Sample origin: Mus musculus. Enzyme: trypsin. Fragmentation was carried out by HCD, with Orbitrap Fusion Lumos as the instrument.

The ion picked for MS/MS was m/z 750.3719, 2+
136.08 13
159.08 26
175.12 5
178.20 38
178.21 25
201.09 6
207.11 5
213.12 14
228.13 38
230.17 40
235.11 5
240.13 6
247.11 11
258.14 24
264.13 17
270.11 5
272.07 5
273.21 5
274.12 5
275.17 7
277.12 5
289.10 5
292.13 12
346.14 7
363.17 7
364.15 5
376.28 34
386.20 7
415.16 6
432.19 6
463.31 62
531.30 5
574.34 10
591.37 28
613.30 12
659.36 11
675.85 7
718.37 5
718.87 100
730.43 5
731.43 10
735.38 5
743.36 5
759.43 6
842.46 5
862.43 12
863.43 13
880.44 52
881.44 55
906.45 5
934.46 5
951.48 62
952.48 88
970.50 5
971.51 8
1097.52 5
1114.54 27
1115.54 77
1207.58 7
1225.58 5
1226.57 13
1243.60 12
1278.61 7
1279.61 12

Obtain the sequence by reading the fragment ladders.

Precursor (2+) at m/z 750.3719: neutral mass 1498.729 Da.

y series read C-terminus first; origin at water plus a proton (19.018):
y1 376.28: +357.26 = K(+229.16)
y2 463.31: +87.03 = S
y3 591.37: +128.06 = Q
y5 880.44: +289.07 = perhaps C(+57.02) + E (order unknown)
y6 951.48: +71.04 = A
y7 1114.54: +163.06 = Y
Beyond the last y ion, up to the whole peptide (MH+): 385.20 = a gap of unknown composition

b ladder, starting at 1.007 for a proton, read from the N-terminus:
b2 159.08: +158.07 = perhaps A + S, or G + T (order unknown)
b3 258.14: +99.06 = V
b4 386.20: +128.06 = Q

Together the steps give [158.07]VQYA[289.07]QSK(+229.16), with each open stretch written as its mass.

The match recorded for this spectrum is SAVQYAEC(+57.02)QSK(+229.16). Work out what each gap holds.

158.07 = SA (calculated 158.069)
289.07 = EC(+57.02) (calculated 289.073)
The whole peptide comes to 1498.729 Da, against 1498.729 measured.

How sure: very high, 99%
Annotation: 136.08: imm. Y, 159.08: b2, 230.17: intact tag, 240.13: b3-H2O, 258.14: b3, 346.14: internal YAE-H2O, 363.17: internal QYA, 364.15: internal YAE, 376.28: y1, 386.20: b4, 463.31: y2, 574.34: y3-NH3, 591.37: y3, 862.43: y5-H2O, 863.43: y5-H2O 13C, 880.44: y5, 881.44: y5 13C, 951.48: y6, 1114.54: y7, 1225.58: y8-NH3